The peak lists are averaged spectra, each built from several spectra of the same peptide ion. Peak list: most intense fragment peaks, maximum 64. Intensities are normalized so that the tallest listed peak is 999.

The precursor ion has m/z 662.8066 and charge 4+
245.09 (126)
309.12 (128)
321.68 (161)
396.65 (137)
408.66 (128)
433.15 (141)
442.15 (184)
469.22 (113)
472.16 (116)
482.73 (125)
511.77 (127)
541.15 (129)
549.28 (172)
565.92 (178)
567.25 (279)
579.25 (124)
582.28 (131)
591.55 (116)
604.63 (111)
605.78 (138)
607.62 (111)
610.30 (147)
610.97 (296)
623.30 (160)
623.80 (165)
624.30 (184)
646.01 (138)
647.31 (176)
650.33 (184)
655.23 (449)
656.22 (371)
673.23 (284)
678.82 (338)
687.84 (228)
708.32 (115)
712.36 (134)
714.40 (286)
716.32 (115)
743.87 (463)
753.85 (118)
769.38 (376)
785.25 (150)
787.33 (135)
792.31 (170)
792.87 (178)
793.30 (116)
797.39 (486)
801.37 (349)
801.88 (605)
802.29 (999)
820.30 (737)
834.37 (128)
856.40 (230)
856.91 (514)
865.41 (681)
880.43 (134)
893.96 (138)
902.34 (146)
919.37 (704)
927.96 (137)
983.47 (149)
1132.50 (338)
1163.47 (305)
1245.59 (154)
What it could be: {"NPDDSGSFVQDLQISTM(ox)FTHHQK": "99%"}
Mods: oxidation on M17; Formula: C113H170N32O40S; Protein's organism: Zea mays; Order not fixed by the main ion series: N1-D4, S5-S7, L12-Q13, S15-M17, H20-K23
Identified fragments:
245.09 (126) none
309.12 (128) b3-H2O
321.68 (161) none
396.65 (137) none
408.66 (128) none
433.15 (141) none
442.15 (184) b4
469.22 (113) none
472.16 (116) PDDSG internal
482.73 (125) none
511.77 (127) none
541.15 (129) none
549.28 (172) y4
565.92 (178) none
567.25 (279) none
579.25 (124) none
582.28 (131) none
591.55 (116) none
604.63 (111) none
605.78 (138) none
607.62 (111) none
610.30 (147) y15³⁺
610.97 (296) none
623.30 (160) y10²⁺
623.80 (165) y10²⁺ iso1
624.30 (184) y10²⁺ iso2
646.01 (138) none
647.31 (176) none
650.33 (184) y5
655.23 (449) b7-H2O
656.22 (371) b7-NH3
673.23 (284) b7
678.82 (338) y11-NH3²⁺
687.84 (228) none
708.32 (115) none
712.36 (134) none
714.40 (286) none
716.32 (115) none
743.87 (463) y12²⁺
753.85 (118) none
769.38 (376) y13-CH4SO²⁺
785.25 (150) none
787.33 (135) none
792.31 (170) a8
792.87 (178) y13-NH3²⁺
793.30 (116) none
797.39 (486) y6
801.37 (349) y13²⁺
801.88 (605) y13²⁺ iso1
802.29 (999) b8-H2O
820.30 (737) b8
834.37 (128) none
856.40 (230) y14-H2O²⁺
856.91 (514) y14-NH3²⁺
865.41 (681) y14²⁺
880.43 (134) y7-CH4SO
893.96 (138) none
902.34 (146) b9-NH3
919.37 (704) b9
927.96 (137) none
983.47 (149) none
1132.50 (338) y9
1163.47 (305) none
1245.59 (154) y10

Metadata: The sample was taken from Zea mays. Precursors were fragmented using CID.